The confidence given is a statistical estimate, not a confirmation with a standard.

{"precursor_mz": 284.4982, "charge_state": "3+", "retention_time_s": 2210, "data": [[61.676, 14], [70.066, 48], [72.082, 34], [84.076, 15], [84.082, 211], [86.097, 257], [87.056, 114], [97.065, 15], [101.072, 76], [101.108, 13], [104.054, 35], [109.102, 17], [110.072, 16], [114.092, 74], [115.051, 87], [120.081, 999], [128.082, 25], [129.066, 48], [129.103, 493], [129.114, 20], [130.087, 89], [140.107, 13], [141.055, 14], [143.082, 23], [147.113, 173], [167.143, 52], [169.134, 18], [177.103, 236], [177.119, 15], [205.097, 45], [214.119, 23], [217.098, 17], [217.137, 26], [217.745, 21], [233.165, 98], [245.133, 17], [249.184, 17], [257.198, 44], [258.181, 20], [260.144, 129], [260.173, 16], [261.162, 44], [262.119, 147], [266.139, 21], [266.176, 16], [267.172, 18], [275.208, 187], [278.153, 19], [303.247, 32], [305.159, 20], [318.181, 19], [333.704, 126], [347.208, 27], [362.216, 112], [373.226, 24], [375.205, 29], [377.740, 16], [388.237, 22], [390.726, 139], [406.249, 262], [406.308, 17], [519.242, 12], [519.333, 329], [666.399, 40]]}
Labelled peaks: {"147.11": "y1 +K", "275.21": "y2 +K", "406.25": "y3 +M", "519.33": "y4 +L", "260.17": "y4++", "666.40": "y5 +F", "333.70": "y5++", "362.22": "y6++ +G", "390.73": "y7++ +G", "129.07": "b2 +AG", "129.10": "y1-H2O", "130.09": "y1-NH3", "257.20": "y2-H2O", "258.18": "y2-NH3", "388.24": "y3-H2O", "101.07": "a2", "87.06": "internal GG-CO", "115.05": "internal GG", "177.10": "internal GF-CO", "205.10": "internal GF", "217.14": "internal LM-CO", "233.17": "internal FL-CO", "245.13": "internal LM", "260.14": "internal MK", "261.16": "internal FL", "262.12": "internal GGF", "318.18": "internal GFL", "373.23": "internal LMK", "375.21": "internal GGFL", "84.08": "imm(K-NH3)", "86.10": "imm(L/I)", "101.11": "imm(K)", "104.05": "imm(M)", "120.08": "imm(F)"}
Best hit: AGGFLMKK (confidence 99%)
Calculated monoisotopic mass: 850.4735 Da | Matched intensity: 87% | Organism: Homo sapiens | Neutral mass: 850.473 Da

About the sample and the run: The biological material was derived from Homo sapiens. The enzyme used for digestion was trypsin. Instrument: Q Exactive HF, HCD.